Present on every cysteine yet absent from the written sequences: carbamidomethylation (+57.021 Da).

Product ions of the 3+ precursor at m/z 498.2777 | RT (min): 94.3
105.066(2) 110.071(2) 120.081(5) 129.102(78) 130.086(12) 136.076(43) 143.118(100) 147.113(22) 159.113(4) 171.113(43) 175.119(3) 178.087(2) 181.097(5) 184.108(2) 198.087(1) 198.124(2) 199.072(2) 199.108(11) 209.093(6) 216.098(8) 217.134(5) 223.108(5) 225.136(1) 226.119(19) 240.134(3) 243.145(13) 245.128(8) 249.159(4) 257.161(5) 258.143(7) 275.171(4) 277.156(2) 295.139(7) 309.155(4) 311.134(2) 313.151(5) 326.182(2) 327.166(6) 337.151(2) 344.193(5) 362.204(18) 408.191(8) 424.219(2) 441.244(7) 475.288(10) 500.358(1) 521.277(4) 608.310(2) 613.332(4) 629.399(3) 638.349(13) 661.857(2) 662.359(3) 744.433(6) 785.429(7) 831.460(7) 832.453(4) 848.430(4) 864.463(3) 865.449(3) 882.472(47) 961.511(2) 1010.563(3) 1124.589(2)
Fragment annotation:
| m/z | ion |
|---|---|
| 147.113 | y1 |
| 275.171 | y2 |
| 362.204 | y3 |
| 475.288 | y4 |
| 638.349 | y5 |
| 785.429 | y6 |
| 882.472 | y7 |
| 1010.563 | y8 |
| 613.332 | y10^2 |
| 661.857 | y11^2 |
| 171.113 | b2 |
| 129.102 | y1-H2O |
| 130.086 | y1-NH3 |
| 257.161 | y2-H2O |
| 258.143 | y2-NH3 |
| 344.193 | y3-H2O |
| 864.463 | y7-H2O |
| 865.449 | y7-NH3 |
| 143.118 | a2 |
| 181.097 | internal PT-H2O |
| 198.087 | internal TN-H2O |
| 199.108 | internal PT |
| 216.098 | internal TN |
| 217.134 | internal PF-CO |
| 243.145 | internal NK |
| 245.128 | internal PF |
| 249.159 | internal YL-CO |
| 277.156 | internal YL |
| 295.139 | internal PTN-H2O |
| 313.151 | internal PTN |
| 408.191 | internal PFY |
| 441.244 | internal PTNK |
| 521.277 | internal PFYL |
| 608.310 | internal PFYLS |
| 120.081 | F immonium |
| 136.076 | Y immonium |
Call: AVPTNKPFYLSQK, 0.99
Modified residues: none
Chemical formula: C70H109N17O19
Calculated mass: 1491.8086 Da
Precursor error: +1.8 ppm
Explained intensity: 84%

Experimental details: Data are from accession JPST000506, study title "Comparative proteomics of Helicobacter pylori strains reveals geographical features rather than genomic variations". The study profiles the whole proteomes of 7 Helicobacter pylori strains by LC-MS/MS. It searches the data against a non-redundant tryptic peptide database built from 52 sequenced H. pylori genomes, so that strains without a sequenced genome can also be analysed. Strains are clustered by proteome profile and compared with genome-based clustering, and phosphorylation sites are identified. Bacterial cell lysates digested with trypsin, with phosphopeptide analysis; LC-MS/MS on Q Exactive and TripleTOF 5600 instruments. Experimental condition: organism: Helicobacter pylori. Digest: trypsin.